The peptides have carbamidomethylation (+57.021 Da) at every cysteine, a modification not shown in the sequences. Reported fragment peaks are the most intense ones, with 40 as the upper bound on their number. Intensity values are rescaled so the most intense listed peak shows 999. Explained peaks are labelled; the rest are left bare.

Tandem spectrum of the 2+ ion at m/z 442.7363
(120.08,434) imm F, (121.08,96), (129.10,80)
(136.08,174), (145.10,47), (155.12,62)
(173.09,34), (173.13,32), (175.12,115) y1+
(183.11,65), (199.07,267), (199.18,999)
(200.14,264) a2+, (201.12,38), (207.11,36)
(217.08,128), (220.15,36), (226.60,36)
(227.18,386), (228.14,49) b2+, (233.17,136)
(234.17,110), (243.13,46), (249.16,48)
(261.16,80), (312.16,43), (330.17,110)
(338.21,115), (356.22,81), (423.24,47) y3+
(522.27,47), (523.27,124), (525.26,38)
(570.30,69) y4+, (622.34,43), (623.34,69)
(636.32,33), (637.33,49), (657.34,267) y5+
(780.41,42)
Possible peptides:
1. NLSFFTR | near certain
Chemical formula: C41H61N11O11
Theoretical neutral mass: 883.4552 Da
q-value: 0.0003
Residues the ladder does not order: N1-L2, F5-T6

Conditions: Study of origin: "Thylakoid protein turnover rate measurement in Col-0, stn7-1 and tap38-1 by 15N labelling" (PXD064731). The specimen is from Arabidopsis thaliana. Recorded for this sample: strain: Col-0; genotype: wild type; treatment: 15N metabolic labelling. Digest: trypsin. Acquisition: HCD on Orbitrap Exploris 240.